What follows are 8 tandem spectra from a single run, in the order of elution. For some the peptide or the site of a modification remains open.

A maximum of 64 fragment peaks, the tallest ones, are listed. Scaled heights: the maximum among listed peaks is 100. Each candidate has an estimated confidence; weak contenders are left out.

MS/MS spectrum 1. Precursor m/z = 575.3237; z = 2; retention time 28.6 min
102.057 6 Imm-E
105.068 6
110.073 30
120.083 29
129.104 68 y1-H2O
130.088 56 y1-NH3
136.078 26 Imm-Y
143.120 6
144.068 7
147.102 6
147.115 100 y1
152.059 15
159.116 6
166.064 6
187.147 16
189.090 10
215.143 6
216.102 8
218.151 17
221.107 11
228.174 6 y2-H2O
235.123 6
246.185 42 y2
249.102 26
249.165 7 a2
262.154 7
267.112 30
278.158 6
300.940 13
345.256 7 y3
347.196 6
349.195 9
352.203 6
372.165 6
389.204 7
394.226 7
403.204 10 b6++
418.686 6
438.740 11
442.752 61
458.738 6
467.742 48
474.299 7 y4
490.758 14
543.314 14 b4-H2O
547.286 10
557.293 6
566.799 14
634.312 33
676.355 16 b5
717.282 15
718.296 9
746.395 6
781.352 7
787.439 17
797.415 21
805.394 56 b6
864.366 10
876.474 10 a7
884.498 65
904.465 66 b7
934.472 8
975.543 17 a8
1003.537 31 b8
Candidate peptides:
1. YLRQDEVVK [98%]
Elemental formula: C51H84N14O16 | Precursor neutral mass: 1148.633 Da

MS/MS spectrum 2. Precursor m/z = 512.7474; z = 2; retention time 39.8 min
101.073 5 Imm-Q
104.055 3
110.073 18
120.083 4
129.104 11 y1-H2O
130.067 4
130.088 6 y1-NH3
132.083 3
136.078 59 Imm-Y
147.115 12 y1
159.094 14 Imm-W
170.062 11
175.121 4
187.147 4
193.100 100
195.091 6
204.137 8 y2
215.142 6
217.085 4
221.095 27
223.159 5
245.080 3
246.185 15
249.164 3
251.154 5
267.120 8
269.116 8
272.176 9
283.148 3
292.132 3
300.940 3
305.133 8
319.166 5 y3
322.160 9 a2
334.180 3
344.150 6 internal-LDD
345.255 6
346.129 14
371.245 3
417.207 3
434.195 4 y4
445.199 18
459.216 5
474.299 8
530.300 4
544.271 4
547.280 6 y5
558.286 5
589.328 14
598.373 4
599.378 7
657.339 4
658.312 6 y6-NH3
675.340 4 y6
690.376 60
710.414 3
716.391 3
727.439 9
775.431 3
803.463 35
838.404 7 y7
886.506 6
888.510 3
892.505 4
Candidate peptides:
1. WYQLDDGK [99%]
Elemental formula: C47H65N11O15 | Precursor neutral mass: 1023.480 Da
Looks chimeric with: GYITDEVVK/2 at m/z 512.28, with b2 221.10, y2 246.19, b3 334.18, y3 345.26, y4 474.30, y5 589.33, y6 690.38, y7 803.46

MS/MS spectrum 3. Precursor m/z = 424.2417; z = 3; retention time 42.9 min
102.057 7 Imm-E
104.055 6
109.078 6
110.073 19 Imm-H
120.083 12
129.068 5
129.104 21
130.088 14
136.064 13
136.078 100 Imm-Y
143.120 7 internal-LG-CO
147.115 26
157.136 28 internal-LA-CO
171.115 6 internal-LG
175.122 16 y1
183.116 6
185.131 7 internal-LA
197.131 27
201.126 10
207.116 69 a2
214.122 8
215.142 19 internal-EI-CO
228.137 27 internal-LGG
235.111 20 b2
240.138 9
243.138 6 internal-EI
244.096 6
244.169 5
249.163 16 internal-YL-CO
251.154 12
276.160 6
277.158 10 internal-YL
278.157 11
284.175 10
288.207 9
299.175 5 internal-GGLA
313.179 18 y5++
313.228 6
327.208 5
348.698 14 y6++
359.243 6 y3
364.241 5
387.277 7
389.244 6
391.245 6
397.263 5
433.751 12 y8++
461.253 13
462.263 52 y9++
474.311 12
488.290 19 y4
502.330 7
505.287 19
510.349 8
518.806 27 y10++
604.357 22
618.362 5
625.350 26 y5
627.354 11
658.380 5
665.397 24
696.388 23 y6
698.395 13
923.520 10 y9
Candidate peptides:
1. AYLGGLAHEIAR [99%]
Elemental formula: C57H91N17O16 | Protein match: NAD(P)/FAD-dependent oxidoreductase (MX635_09690, A0AAW8RC38) | Precursor neutral mass: 1269.703 Da

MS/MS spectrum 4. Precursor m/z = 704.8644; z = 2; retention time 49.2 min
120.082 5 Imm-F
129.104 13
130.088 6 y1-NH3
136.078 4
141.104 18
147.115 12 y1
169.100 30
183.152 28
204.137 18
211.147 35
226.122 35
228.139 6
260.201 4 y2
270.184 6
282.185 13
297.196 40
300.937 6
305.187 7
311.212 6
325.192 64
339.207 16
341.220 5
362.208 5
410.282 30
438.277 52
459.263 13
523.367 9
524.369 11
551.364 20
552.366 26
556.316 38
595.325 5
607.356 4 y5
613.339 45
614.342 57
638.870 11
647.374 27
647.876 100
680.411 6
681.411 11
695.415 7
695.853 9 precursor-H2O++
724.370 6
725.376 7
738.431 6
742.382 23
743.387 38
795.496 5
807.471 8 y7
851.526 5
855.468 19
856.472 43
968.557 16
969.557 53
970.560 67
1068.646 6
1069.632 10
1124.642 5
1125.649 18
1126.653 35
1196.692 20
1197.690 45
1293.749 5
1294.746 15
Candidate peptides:
1. QENTETVEAFLK [90%]
Elemental formula: C61H97N15O23 | Precursor neutral mass: 1407.714 Da

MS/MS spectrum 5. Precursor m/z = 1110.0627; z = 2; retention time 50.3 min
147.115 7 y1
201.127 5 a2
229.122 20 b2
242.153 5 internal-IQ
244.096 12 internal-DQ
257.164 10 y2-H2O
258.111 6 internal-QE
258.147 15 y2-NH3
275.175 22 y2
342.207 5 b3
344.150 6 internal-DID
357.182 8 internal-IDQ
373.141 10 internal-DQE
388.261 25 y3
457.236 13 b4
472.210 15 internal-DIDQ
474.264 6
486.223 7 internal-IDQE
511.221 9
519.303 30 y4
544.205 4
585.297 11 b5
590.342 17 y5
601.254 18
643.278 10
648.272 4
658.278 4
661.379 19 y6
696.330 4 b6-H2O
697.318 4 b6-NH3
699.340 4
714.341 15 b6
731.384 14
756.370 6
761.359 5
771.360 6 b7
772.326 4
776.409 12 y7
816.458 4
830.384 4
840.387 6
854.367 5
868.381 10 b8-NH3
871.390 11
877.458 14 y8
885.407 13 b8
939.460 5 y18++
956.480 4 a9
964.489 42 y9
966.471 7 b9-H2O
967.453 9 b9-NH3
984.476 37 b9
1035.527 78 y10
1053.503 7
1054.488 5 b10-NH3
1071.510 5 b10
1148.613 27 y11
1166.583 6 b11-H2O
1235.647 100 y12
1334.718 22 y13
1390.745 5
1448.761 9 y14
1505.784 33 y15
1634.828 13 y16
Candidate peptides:
1. IDIDQEGNVSIASTDAAMIQK [99%]
Elemental formula: C92H155N25O36S | Protein match: Polyribonucleotide nucleotidyltransferase (pnp, A0A7Z8CYB3) | Precursor neutral mass: 2218.111 Da

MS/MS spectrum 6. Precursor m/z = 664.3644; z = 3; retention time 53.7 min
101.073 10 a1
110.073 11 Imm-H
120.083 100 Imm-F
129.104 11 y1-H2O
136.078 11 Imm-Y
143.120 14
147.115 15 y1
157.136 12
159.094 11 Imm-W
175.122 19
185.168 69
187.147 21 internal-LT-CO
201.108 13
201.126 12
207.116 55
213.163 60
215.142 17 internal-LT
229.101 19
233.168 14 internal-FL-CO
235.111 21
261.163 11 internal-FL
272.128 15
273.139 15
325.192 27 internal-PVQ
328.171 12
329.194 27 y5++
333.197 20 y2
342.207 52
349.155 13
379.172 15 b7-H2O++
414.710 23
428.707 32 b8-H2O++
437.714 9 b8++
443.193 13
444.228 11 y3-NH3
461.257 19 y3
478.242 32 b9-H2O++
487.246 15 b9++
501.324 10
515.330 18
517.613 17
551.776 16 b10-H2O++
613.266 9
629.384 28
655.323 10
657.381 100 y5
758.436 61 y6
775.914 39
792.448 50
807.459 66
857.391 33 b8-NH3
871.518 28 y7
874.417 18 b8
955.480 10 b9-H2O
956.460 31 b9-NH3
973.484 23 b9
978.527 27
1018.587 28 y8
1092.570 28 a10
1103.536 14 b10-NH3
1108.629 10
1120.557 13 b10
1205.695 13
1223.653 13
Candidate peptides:
1. QTYSHTGVVFLTPVQWK [90%]
Elemental formula: C94H139N23O25 | Protein match: Putative hemin transport system permease protein HrtB (CKN69_07860, A0A7Z8CY72) | Precursor neutral mass: 1990.071 Da

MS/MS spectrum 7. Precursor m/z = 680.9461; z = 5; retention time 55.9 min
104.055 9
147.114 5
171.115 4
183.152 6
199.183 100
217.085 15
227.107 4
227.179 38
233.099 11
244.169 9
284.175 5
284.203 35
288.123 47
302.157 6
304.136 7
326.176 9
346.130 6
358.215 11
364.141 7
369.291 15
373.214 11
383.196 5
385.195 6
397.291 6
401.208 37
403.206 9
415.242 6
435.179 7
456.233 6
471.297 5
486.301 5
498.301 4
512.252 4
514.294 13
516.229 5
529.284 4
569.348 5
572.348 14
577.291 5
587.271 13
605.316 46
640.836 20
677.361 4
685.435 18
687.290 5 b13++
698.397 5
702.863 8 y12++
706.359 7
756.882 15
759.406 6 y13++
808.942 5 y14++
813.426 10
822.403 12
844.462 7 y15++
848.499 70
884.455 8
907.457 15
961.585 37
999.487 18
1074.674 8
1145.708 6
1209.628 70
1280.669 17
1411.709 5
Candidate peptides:
1. QYATHEGDTGSPEVQIAVLTAEINHLNEHAR [60%]
2. other [40%]
Precursor neutral mass: 3399.694 Da
Looks chimeric with: TDALIYLTINPK/2 at m/z 681.40, with y1 147.11, b2 217.09, y2 244.17, b3 288.12, y3 358.22, b4 401.21, y4 471.30, b5 514.29, y5 572.35, b6 677.36, y6 685.44, y7 848.50, y8 961.59, y9 1074.67, y10 1145.71

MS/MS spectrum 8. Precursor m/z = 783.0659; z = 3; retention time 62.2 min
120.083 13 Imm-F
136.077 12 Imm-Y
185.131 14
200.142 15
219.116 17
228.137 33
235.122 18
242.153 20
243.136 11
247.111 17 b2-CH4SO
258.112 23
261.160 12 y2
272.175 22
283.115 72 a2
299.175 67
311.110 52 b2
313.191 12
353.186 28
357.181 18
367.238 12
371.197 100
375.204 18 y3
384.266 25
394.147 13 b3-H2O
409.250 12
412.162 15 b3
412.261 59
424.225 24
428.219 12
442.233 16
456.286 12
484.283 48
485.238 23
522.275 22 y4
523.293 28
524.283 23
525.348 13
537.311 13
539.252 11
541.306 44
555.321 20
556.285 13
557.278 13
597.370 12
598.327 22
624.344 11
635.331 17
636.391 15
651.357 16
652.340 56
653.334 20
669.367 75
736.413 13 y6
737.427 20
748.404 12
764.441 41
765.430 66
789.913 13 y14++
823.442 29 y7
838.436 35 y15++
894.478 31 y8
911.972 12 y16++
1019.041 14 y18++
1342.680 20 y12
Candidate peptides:
1. M[+15.9949]YTLFPHVGDYLASTLFNNK [99%]
Elemental formula: C109H159N25O31S | Protein match: Short-chain dehydrogenase (CKN69_07555, A0A2R7ZZL5) | Precursor neutral mass: 2346.176 Da

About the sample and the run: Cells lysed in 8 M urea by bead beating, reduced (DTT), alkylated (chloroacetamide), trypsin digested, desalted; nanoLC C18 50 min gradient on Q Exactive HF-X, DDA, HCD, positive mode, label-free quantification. The sample: material: bacterial cells; medium: meat simulation medium; time: exponential growth phase. Digestion of the proteins employed trypsin. MS/MS on Q Exactive HF-X, fragmentation by HCD.